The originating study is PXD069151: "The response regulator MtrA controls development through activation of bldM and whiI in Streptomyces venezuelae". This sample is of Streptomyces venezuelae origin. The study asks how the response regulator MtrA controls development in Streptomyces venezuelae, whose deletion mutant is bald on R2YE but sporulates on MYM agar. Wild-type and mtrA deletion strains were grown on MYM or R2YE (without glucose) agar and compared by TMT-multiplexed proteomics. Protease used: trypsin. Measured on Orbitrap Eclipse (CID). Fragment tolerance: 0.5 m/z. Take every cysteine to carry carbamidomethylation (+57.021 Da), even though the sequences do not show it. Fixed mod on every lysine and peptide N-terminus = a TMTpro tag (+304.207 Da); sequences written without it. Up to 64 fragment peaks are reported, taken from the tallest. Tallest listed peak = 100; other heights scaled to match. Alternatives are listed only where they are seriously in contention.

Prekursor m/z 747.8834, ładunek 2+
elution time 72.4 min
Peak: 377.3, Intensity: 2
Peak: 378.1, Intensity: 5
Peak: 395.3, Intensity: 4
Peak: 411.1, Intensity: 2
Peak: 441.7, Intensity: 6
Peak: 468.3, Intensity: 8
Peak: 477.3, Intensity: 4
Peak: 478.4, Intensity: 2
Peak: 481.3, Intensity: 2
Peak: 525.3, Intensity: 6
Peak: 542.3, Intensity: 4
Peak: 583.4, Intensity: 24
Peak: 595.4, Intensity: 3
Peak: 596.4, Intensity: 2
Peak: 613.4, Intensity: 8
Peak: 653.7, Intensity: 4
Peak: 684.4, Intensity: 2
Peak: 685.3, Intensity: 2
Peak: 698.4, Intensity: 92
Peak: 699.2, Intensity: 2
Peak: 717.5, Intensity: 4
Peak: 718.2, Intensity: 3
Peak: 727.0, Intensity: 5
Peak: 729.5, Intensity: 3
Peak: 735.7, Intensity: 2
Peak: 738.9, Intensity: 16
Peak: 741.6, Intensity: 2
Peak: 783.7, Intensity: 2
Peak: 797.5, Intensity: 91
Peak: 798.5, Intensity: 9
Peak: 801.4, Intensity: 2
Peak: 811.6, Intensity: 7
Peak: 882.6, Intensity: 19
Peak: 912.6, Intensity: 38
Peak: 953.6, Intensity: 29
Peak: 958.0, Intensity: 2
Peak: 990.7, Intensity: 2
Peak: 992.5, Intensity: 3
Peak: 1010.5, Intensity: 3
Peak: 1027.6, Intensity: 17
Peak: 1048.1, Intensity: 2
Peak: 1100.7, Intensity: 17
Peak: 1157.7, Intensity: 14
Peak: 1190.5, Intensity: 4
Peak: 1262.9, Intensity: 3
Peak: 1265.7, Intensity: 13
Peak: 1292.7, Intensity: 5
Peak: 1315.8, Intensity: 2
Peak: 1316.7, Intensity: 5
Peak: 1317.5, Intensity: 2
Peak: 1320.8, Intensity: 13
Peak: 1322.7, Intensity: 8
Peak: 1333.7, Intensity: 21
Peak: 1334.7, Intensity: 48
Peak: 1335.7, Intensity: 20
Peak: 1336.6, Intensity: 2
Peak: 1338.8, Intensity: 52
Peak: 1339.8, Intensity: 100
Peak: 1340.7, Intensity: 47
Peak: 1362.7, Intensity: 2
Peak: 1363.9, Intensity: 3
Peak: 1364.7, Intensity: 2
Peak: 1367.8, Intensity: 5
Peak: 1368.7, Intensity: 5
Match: YDDLAAFGYR (confident, 99%)
Modified residues: only the fixed ones; Theoretical neutral mass: 1493.7475 Da; Error: +3.2 ppm; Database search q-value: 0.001; Order taken from the database: none
Peak assignments: y3-H2O = 377.3, y3 = 395.3, b1 = 468.3, y4-NH3 = 525.3, y4 = 542.3, b2 = 583.4, y5-H2O = 595.4, y5 = 613.4, y6 = 684.4, b3 = 698.4, b3 M+1 = 699.2, p-H2O 2+ = 738.9, y7 = 797.5, y7 M+1 = 798.5, b4 = 811.6, b5 = 882.6, y8 = 912.6, b6 = 953.6, y9-NH3 = 1010.5, y9 = 1027.6, b7 = 1100.7, b8 = 1157.7, b9 = 1320.8